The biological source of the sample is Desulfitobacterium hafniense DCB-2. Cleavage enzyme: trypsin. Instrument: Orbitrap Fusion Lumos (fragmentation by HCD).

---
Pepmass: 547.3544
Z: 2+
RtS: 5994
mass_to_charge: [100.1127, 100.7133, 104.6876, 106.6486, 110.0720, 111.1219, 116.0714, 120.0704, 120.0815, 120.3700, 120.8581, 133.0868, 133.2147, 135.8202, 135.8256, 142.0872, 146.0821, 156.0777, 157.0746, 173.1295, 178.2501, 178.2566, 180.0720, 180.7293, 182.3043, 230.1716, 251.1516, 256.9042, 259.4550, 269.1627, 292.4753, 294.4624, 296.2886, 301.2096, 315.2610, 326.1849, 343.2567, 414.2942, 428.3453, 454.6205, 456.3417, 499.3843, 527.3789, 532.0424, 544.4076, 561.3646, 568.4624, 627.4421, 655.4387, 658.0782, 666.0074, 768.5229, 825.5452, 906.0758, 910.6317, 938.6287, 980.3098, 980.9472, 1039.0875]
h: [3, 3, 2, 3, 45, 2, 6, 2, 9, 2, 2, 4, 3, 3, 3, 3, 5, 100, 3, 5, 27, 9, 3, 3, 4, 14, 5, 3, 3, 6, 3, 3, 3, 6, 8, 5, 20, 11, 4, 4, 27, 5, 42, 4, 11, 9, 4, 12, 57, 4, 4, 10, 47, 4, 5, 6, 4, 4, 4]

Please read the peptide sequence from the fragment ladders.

At charge 2+, a precursor m/z of 547.3544 gives a neutral mass of 1092.694 Da.

y series from the C-terminal end, starting value H2O + H+ (19.018):
y1 156.0777: +137.0599 = H
y2 269.1627: +113.0850 = L/I
y3 326.1849: +57.0222 = G
Last y ion to MH+: 767.52 = an open gap

We read the b series from the N-terminus, starting from a proton (1.007):
b1 343.2567: +342.2494 = L/I with the terminal +229.16
b2 456.3417: +113.0850 = L/I
b3 527.3789: +71.0372 = A
b4 655.4387: +128.0598 = Q
b5 768.5229: +113.0842 = L/I
b6 825.5452: +57.0223 = G
b7 938.6287: +113.0835 = L/I
From the last b ion to the whole peptide (MH+ - H2O): 137.06 = H

Peptide: [+229.1629]-LLAQIGLH | calculated mass: 1092.686 Da. Telling L from I takes more than these masses.

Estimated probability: 0.99
Matched peaks:
110.07  immonium H
156.08  y(1)
230.17  tag ion
251.15  y(2)-H2O
269.16  y(2)
315.26  a(1)
326.18  y(3)
343.26  b(1)
428.35  a(2)
456.34  b(2)
499.38  a(3)
527.38  b(3)
627.44  a(4)
655.44  b(4)
768.52  b(5)
825.55  b(6)
910.63  a(7)
938.63  b(7)